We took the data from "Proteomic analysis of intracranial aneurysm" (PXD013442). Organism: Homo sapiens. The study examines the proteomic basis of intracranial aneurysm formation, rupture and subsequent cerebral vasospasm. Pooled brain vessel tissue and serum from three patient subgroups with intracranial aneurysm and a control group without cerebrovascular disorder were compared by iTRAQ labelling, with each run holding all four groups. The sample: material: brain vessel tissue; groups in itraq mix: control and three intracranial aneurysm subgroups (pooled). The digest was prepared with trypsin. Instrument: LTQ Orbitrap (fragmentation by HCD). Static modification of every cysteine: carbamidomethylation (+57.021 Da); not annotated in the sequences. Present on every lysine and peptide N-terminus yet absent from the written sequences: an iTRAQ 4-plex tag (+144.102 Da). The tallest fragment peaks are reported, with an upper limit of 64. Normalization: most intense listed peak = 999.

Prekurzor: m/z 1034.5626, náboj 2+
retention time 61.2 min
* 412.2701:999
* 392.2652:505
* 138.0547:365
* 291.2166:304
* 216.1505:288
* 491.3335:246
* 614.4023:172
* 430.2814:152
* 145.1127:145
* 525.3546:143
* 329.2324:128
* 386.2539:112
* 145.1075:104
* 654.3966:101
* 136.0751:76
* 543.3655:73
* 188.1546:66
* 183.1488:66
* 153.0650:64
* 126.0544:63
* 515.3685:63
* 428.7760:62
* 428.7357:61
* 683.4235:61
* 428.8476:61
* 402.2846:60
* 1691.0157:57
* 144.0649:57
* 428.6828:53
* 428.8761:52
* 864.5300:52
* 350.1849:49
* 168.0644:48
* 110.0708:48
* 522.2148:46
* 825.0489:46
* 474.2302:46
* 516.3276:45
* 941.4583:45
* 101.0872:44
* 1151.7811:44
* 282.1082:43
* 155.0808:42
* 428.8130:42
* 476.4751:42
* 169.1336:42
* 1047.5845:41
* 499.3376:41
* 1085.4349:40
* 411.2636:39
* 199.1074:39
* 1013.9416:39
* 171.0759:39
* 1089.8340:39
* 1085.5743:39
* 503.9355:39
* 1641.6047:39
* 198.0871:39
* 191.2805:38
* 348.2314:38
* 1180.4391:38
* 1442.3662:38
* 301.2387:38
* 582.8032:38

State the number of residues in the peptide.
Peptide length = 16 residues.

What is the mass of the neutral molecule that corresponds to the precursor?
2067.111 Da, found by subtracting 1.00728 from the m/z and multiplying the difference by 2.

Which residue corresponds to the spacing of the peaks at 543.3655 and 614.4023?
With a residue mass of 71.0371, alanine (A) matches the gap of 71.0368.

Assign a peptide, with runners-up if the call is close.
AITIASQTNCPLYVTK (very strong)

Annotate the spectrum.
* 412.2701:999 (b3-H2O+)
* 392.2652:505 (y2+)
* 138.0547:365 (?)
* 291.2166:304 (y1+)
* 216.1505:288 (b1+)
* 491.3335:246 (y3+)
* 614.4023:172 (b5+)
* 430.2814:152 (b3+)
* 145.1127:145 (?)
* 525.3546:143 (b4-H2O+)
* 329.2324:128 (b2+)
* 386.2539:112 (?)
* 145.1075:104 (?)
* 654.3966:101 (y4+)
* 136.0751:76 (imm(Y))
* 543.3655:73 (b4+)
* 188.1546:66 (a1+)
* 183.1488:66 (?)
* 153.0650:64 (?)
* 126.0544:63 (?)
* 515.3685:63 (a4+)
* 428.7760:62 (?)
* 428.7357:61 (?)
* 683.4235:61 (b6-H2O+)
* 428.8476:61 (?)
* 402.2846:60 (a3+)
* 1691.0157:57 (?)
* 144.0649:57 (?)
* 428.6828:53 (?)
* 428.8761:52 (?)
* 864.5300:52 (y6+)
* 350.1849:49 (?)
* 168.0644:48 (?)
* 110.0708:48 (?)
* 522.2148:46 (?)
* 825.0489:46 (?)
* 474.2302:46 (?)
* 516.3276:45 (?)
* 941.4583:45 (?)
* 101.0872:44 (?)
* 1151.7811:44 (?)
* 282.1082:43 (?)
* 155.0808:42 (?)
* 428.8130:42 (?)
* 476.4751:42 (?)
* 169.1336:42 (?)
* 1047.5845:41 (?)
* 499.3376:41 (?)
* 1085.4349:40 (?)
* 411.2636:39 (?)
* 199.1074:39 (?)
* 1013.9416:39 (?)
* 171.0759:39 (?)
* 1089.8340:39 (?)
* 1085.5743:39 (?)
* 503.9355:39 (?)
* 1641.6047:39 (?)
* 198.0871:39 (?)
* 191.2805:38 (?)
* 348.2314:38 (?)
* 1180.4391:38 (?)
* 1442.3662:38 (?)
* 301.2387:38 (a2+)
* 582.8032:38 (?)